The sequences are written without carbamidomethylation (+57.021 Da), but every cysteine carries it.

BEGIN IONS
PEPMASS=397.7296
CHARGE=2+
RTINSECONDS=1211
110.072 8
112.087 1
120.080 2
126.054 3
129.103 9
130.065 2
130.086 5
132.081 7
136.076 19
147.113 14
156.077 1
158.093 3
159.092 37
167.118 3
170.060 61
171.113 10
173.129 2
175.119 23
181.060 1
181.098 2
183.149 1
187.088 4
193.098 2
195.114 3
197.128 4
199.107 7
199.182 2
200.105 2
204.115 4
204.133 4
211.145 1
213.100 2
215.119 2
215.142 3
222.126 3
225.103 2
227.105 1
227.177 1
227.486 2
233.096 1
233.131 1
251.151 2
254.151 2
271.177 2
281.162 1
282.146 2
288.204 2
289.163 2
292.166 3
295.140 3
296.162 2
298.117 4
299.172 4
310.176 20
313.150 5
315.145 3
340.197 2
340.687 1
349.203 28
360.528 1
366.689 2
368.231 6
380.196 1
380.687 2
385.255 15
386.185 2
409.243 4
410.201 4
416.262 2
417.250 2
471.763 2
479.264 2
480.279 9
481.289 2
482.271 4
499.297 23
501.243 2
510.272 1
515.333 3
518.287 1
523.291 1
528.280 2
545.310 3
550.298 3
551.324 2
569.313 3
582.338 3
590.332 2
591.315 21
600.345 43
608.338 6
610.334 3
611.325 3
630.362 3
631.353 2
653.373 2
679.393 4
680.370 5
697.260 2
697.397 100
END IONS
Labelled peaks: 697.40 = y6, 600.35 = y5, 349.20 = y6^2, 175.12 = y1, 499.30 = y4, 385.26 = y3, 171.11 = PT-CO internal, 199.11 = PT internal, 368.23 = y3-NH3, 680.37 = y6-NH3, 313.15 = PTN internal, 410.20 = b4, 482.27 = y4-NH3, 679.39 = y6-H2O, 295.14 = PTN-H2O internal, 292.17 = y5-NH3^2, 195.11 = b2, 167.12 = a2, 582.34 = y5-H2O, 158.09 = y1-NH3, 481.29 = y4-H2O, 288.20 = y2, 181.10 = PT-H2O internal, 271.18 = y2-NH3, 340.20 = y6-H2O^2, 296.16 = b3, 112.09 = imm R-NH3, 183.15 = PI-CO internal, 523.29 = PTNPI internal, 340.69 = y6-NH3^2, 211.15 = PI internal
Shortlist:
- PPTNPIR | 99%
Elemental formula: C35H59N11O10
Monoisotopic mass: 793.4446 Da
Error: +0.0 ppm
Matched intensity: 48%
Cleavages seen: 6 of 6
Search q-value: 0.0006
Peptide ends: one end was not made by the enzyme

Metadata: Sample species: Bos taurus. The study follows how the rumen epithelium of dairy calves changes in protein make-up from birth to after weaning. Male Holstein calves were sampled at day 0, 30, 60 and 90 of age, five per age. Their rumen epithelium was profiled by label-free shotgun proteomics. Sample conditions: strain: Holstein; material: rumen epithelium. Peptides were produced with trypsin as the protease. Spectra from Q Exactive HF, fragmentation method HCD.